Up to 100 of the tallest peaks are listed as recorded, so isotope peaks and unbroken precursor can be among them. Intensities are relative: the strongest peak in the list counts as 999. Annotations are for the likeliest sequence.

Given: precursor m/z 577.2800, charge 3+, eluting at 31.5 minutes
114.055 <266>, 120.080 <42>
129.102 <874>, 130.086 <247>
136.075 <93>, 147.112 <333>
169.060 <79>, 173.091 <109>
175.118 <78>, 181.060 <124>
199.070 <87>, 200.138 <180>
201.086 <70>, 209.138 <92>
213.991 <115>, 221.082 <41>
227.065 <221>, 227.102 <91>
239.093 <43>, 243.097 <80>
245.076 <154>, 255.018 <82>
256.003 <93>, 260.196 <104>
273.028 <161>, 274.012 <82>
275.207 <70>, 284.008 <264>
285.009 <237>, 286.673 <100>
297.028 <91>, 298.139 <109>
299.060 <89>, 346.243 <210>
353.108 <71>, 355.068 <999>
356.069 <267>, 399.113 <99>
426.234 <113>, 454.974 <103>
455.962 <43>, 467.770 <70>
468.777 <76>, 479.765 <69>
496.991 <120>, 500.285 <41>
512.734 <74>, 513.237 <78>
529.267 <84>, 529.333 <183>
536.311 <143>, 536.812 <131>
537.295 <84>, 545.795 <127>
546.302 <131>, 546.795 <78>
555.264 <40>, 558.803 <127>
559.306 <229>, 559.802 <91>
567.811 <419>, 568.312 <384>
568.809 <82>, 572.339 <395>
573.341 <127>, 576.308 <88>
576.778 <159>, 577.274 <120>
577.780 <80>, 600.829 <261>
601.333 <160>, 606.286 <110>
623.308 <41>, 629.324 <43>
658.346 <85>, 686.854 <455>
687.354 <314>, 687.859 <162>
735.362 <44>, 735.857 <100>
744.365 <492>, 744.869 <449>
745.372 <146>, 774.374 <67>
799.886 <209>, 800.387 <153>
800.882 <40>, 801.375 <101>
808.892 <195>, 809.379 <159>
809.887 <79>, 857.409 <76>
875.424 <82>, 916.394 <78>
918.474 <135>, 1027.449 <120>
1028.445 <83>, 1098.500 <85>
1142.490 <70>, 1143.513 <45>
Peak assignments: y1 +K at 147.112 | y2 +K at 275.207 | y3 +A at 346.243 | y5 +PE at 572.339 | y5^2 at 286.673 | y8^2 +RTE at 479.765 | y9^2 +L at 536.311 | y10^2 +E at 600.829 | y11^2 +D at 658.346 | y12^2 +G at 686.854 | y13^2 +D at 744.365 | y14^2 +E at 808.892 | b1 +(+42.01)-A at 114.055 | b2 +E at 243.097 | y1-H2O at 129.102 | y1-NH3 at 130.086 | y13-H2O^2 at 735.362 | y13-NH3^2 at 735.857 | y14-H2O^2 at 799.886 | precursor^3 at 577.274 | int(PEA) at 298.139 | int(PEAK) at 426.234 | int(ELRT) at 500.285 | y9^2 M+1 at 536.812 | y5 M+1 at 573.341 | y10^2 M+1 at 601.333 | y12^2 M+1 at 687.354 | y12^2 M+2 at 687.859 | y13^2 M+1 at 744.869 | y13^2 M+2 at 745.372 | y14-H2O^2 M+1 at 800.387 | y14-H2O^2 M+2 at 800.882
Peptide candidates:
1. (+42.01)-AEDGDELRTEPEAKK 90%
Error: +0.9 ppm
Species: Homo sapiens
Precursor neutral mass: 1728.818 Da

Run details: The sample derives from Homo sapiens. Method used for fragmentation: HCD.